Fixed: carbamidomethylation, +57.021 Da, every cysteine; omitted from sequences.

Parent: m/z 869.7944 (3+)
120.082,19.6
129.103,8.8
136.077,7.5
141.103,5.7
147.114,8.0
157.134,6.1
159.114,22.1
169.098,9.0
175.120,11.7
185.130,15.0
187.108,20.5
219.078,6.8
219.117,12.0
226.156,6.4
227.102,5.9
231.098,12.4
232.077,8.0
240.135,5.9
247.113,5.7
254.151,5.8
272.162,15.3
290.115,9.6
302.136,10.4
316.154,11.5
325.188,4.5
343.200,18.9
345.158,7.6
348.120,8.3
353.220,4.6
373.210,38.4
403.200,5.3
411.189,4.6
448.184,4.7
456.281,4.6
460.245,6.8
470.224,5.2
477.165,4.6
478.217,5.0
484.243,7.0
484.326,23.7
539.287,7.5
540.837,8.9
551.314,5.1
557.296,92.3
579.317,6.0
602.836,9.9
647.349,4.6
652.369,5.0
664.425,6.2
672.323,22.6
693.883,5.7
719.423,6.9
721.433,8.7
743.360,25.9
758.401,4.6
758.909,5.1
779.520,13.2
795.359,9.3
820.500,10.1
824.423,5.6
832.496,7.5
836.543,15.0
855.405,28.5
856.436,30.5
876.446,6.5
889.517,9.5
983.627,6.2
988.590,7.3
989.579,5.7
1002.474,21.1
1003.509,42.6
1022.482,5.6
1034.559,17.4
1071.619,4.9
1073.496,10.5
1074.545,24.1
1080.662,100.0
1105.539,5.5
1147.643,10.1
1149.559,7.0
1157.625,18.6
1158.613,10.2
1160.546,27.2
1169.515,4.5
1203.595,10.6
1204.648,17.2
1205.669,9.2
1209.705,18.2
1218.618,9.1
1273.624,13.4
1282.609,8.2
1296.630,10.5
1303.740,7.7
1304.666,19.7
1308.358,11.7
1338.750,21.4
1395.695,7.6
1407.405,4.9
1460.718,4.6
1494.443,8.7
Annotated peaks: 147.114 y1 | 373.210 y3 | 460.245 y4 | 557.296 y5 | 672.323 y6 | 743.360 y7 | 856.436 y8 | 1003.509 y9 | 1074.545 y10 | 1203.595 y11 | 1460.718 y14 | 187.108 b2 | 316.154 b3 | 484.243 b5 | 824.423 b8 | 1034.559 b10 | 1147.643 b11 | 1204.648 b12 | 602.836 b12++ | 1303.740 b13 | 652.369 b13++ | 129.103 y1-H2O | 539.287 y5-H2O | 169.098 b2-H2O | 693.883 b14-H2O++ | 758.401 b15-H2O++ | 758.909 b15-NH3++ | 1157.625 b23-H2O++ | 159.114 a2 | 157.134 int(LA-CO) | 185.130 int(LA) | 226.156 int(PK) | 227.102 int(EP) | 231.098 int(TE) | 302.136 int(TEA) | 411.189 int(PSPE) | 120.082 imm. F
Proposed peptides: {"SVEPAPKDPILGVTEAFLADPSPEK": 0.99}
Modified residues: none | Molecular formula: C118H187N27O39 | Calculated mass: 2606.3479 Da | Precursor mass error: +5.1 ppm | Intensity explained: 45% | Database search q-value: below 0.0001 | Measured neutral mass: 2606.361 Da

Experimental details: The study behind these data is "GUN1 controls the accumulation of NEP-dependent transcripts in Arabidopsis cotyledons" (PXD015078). Species: Arabidopsis thaliana. The sample: strain: Col-0; genotype: wild type; material: seedlings (cotyledons); treatment: lincomycin; time: 6 days after sowing; extract: soluble protein fraction. The proteins had been digested by trypsin. Spectrometer: Q Exactive.